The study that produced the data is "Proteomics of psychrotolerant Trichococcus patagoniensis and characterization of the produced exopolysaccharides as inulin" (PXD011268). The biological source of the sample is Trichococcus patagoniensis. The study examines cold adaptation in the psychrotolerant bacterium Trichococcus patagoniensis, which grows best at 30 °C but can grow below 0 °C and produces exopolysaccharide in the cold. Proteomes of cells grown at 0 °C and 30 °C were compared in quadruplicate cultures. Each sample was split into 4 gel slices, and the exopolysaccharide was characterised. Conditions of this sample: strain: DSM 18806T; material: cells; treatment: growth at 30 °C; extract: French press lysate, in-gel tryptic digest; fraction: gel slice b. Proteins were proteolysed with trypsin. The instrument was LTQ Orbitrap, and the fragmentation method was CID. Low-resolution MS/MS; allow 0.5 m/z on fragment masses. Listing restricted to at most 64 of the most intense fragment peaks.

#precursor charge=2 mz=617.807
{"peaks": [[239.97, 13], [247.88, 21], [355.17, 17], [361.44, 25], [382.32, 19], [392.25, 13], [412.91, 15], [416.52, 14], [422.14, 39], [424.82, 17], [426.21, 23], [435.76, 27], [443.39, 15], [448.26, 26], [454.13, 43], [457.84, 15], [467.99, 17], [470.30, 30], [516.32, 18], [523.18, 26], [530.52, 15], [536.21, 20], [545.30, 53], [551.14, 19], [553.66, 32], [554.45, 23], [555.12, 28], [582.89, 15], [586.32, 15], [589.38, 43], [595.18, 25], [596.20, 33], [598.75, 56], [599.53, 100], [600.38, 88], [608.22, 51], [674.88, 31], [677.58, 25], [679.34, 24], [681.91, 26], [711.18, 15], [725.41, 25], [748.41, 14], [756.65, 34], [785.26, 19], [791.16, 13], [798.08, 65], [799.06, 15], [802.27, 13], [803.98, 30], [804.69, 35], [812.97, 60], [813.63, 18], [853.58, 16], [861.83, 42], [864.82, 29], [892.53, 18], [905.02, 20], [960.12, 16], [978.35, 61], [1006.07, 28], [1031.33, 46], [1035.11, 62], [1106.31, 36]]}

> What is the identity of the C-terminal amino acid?
Lysine (K).

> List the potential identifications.
  GAAGGDEAALFAGK, 98%

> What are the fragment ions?
| m/z | ion |
|---|---|
| 422.14 | y4 |
| 553.66 | y12^2 |
| 589.38 | y13^2 |
| 978.35 | y10 |
| 1031.33 | b12 |
| 1035.11 | y11 |
| 1106.31 | y12 |

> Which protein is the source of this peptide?
Peptide chain release factor 1 (prfA, A0A2T5IN49), residues 116 to 129.

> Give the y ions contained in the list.
y4, y10, y11, y12 and y13.

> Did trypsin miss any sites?
No missed sites.